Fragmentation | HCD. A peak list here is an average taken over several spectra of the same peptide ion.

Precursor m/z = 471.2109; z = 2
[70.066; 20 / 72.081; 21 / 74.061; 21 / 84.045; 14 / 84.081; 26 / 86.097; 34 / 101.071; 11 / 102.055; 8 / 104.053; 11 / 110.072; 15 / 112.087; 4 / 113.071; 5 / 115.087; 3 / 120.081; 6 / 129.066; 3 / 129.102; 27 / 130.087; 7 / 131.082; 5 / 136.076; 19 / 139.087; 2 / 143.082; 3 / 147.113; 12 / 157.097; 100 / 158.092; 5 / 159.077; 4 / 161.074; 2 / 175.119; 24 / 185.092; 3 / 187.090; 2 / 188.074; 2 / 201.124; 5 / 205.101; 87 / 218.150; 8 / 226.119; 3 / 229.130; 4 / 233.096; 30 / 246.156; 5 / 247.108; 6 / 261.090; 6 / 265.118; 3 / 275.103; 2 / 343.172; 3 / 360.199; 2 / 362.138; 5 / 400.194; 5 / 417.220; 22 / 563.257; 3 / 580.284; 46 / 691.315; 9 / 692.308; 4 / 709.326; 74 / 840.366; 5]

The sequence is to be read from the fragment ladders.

The precursor, m/z 471.2109 with charge state 2+, has neutral mass 940.407 Da.

y series, read from the C-terminus, starting from water plus a proton (19.018):
y1 175.119: +156.101 = R
y2 246.156: +71.037 = A
y3 360.199: +114.043 = N
y4 417.220: +57.021 = G
y5 580.284: +163.064 = Y
y6 709.326: +129.042 = E
y7 840.366: +131.040 = M
Whole peptide (MH+) minus the last y ion: 101.05 = T

The b ions, taken from the N-terminus, build up from a proton (1.007):
b2 233.096: +232.089 = tentatively M + T, order unknown
b3 362.138: +129.042 = E

The matched peptide reads TMEYGNAR and has a calculated mass of 940.407 Da.

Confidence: 0.99
Interpreted peaks: y1 175.119, y2 246.156, y3 360.199, y4 417.220, y5 580.284, y6 709.326, y7 840.366, b2 233.096, b3 362.138, y1-NH3 158.092, y2-NH3 229.130, y3-NH3 343.172, y4-NH3 400.194, y5-NH3 563.257, y6-H2O 691.315, a1 74.061, a2 205.101, int(ME) 261.090, E-H2O immonium 84.045, E immonium 102.055, M immonium 104.053, R-NH3 immonium 112.087, Y immonium 136.076, y6-H2O isotope 692.308